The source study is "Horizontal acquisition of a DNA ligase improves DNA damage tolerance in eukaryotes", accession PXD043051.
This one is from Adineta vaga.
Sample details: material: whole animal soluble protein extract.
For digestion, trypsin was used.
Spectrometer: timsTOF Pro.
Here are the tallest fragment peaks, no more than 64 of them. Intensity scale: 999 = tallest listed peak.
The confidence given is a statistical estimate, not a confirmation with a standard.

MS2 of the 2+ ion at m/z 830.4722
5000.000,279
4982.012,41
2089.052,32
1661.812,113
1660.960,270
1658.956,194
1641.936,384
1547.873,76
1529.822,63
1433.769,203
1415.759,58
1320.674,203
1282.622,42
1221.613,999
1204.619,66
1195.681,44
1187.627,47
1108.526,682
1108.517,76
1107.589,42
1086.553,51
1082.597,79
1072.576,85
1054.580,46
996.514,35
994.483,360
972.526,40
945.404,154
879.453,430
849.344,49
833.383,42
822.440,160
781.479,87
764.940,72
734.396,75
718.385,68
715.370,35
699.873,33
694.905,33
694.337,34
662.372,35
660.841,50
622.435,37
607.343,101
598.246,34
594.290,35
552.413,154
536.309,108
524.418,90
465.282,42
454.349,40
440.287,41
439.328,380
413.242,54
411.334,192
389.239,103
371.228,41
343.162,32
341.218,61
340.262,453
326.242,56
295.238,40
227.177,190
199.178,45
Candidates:
1. ILLVLNDGSQAFEIK (almost certain)
Theoretical neutral mass: 1658.9243 Da | Precursor mass error: +3.3 ppm | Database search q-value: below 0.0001 | Measured neutral mass: 1658.930 Da
Peaks accounted for:
y3+: 389.239
y4+: 536.309
y5+: 607.343
y7+: 822.440
y8+: 879.453
y9+: 994.483
y10+: 1108.526
y11+: 1221.613
y12+: 1320.674
y12++: 660.841
y13+: 1433.769
b2+: 227.177
b3+: 340.262
b4+: 439.328
b5+: 552.413
b7+: 781.479
y3-H2O+: 371.228
y6-NH3+: 718.385
y13-H2O+: 1415.759
y14-NH3+: 1529.822
b11-NH3+: 1107.589
a2+: 199.178
a4+: 411.334
a5+: 524.418
int LLV: 326.242
int LND: 343.162
int LVLN: 440.287